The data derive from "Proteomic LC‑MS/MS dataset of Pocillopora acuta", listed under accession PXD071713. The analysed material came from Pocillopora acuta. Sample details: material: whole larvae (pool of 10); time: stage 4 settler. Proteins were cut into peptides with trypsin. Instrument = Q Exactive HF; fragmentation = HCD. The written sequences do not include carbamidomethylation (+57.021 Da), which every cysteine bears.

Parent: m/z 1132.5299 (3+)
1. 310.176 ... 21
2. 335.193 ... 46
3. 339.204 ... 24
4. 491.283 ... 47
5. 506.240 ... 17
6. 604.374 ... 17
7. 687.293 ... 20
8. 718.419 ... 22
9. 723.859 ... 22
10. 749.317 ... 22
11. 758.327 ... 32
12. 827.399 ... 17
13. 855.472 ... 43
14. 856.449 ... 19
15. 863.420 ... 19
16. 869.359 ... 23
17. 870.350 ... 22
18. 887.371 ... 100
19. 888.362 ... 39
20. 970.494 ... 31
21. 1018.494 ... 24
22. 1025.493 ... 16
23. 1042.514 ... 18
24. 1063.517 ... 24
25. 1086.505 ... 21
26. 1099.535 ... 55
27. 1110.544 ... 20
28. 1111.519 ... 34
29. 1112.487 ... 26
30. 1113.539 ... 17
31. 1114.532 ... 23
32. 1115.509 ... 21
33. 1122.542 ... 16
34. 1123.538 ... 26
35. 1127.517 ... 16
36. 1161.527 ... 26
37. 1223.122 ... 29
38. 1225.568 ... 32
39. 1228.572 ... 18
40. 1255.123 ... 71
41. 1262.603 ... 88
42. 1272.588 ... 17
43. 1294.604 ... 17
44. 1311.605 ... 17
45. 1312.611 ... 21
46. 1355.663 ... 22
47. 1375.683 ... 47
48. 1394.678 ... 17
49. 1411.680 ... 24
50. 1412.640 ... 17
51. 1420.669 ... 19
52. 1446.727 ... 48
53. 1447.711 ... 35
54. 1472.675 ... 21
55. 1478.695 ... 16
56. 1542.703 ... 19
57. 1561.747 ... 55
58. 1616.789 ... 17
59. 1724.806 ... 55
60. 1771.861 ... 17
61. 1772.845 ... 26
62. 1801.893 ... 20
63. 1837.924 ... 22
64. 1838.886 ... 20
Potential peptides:
* GKNEEEAEPQLSVM[+15.9949]LYDALYEDHNIGVSTK (prob. 90%)
Modifications: oxidation on M14; Explained intensity: 60%; Cleavages seen: 20 of 29; Neutral mass: 3394.568 Da
Identified fragments: 335.193 [y3]; 339.204 [internal PQL]; 491.283 [y5]; 604.374 [y6]; 687.293 [b6]; 718.419 [y7]; 723.859 [y13++]; 758.327 [b7]; 827.399 [b15-H2O++]; 855.472 [y8]; 869.359 [b8-H2O]; 870.350 [b8-NH3]; 887.371 [b8]; 970.494 [y9]; 1042.514 [y18++]; 1099.535 [y10]; 1112.487 [b10]; 1223.122 [y22-CH4SO++]; 1225.568 [b11]; 1255.123 [y22++]; 1262.603 [y11]; 1294.604 [b12-H2O]; 1312.611 [b12]; 1375.683 [y12]; 1411.680 [b13]; 1446.727 [y13]; 1472.675 [b26-H2O++]; 1561.747 [y14]; 1724.806 [y15]; 1837.924 [y16]